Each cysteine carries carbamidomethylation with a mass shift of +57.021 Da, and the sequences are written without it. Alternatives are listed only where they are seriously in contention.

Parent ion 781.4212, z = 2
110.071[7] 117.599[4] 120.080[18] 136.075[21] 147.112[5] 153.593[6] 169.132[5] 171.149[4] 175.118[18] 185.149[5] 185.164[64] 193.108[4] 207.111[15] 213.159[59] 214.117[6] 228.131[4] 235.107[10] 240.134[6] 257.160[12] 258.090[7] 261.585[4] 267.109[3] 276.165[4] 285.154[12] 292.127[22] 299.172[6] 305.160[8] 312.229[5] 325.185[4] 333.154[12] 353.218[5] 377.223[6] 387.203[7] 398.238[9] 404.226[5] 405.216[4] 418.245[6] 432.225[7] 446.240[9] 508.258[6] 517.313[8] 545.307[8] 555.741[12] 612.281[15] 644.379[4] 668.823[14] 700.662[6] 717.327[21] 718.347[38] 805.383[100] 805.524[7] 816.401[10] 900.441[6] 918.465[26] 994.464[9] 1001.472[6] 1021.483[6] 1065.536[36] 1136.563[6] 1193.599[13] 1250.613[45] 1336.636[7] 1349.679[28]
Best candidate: IVVGGAFLPAETMTR
Certainty: 99%
Other candidates: none found
Modifications: none; Chemical formula: C70H116N18O20S; Explained intensity: 54%; Cleavages seen: 10 of 14; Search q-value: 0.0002; Species: Nitrospira moscoviensis; Neutral mass: 1560.828 Da; Order not fixed by the main ion series: I1-V2, P9-E11, T12-M13
Assigned peaks:
Imm-F	120.080
y(1)+	175.118
a(2)+	185.164
b(2)+	213.159
internal VGG	214.117
y(2)+	276.165
internal VGGA	285.154
b(3)+	312.229
internal GGAF	333.154
y(4)+	508.258
b(7)+	644.379
y(7)+	805.383
y(8)+	918.465
y(9)+	1065.536
y(10)+	1136.563
y(11)+	1193.599
y(12)+	1250.613
y(13)+	1349.679

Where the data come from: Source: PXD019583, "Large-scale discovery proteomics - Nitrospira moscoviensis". organism=Nitrospira moscoviensis. Recorded for this sample: run type: fraction series; strain: M-1; genome: NZ_CP011801.1; material: cells; medium: NOB mineral salts medium with nitrite; setting: membrane bioreactor, steady state; extract: soluble protein fraction, high pH reversed-phase fractionated; fraction: high pH fraction 7. Enzyme used for proteolysis: trypsin. Acquired on Q Exactive.